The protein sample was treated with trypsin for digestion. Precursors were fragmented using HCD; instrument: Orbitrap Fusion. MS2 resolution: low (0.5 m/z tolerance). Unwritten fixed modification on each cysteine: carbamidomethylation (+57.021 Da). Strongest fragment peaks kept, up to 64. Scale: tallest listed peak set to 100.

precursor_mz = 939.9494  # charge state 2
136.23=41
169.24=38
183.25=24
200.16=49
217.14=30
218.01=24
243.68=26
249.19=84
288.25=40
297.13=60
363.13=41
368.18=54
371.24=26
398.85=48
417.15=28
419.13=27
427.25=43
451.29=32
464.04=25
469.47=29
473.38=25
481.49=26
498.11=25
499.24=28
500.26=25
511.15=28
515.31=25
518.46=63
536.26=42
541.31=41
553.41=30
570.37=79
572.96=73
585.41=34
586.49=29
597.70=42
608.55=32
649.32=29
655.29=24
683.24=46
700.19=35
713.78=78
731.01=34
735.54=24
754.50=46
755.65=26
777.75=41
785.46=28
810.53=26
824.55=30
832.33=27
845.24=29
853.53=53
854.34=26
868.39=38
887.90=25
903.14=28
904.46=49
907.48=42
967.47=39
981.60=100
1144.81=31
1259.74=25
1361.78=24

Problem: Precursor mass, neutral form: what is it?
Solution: The value is 1877.884 Da, the product of (m/z − 1.00728) and 2.

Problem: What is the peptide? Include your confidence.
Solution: APAQMAALVQYAQTADTE
Match confidence: 0.98

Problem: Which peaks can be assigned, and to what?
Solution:
imm(Y): 136.23
b2: 169.24
y2: 249.19
b4: 368.18
y4-H2O: 417.15
b5: 499.24
y5: 536.26
b6-NH3: 553.41
b6: 570.37
y7: 735.54
b8: 754.50
b8 isotope: 755.65
b9: 853.53
b9 isotope: 854.34
b10: 981.60

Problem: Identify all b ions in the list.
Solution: b2, b4, b5, b6, b8, b9 and b10.

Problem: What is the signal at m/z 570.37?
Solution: The identity of the m/z 570.37 peak is b6: the first 6 residues (APAQMA), charge 1+.

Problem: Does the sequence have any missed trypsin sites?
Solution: There are none.

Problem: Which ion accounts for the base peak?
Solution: m/z 981.60: b10, the first 10 residues (APAQMAALVQ), charge 1+.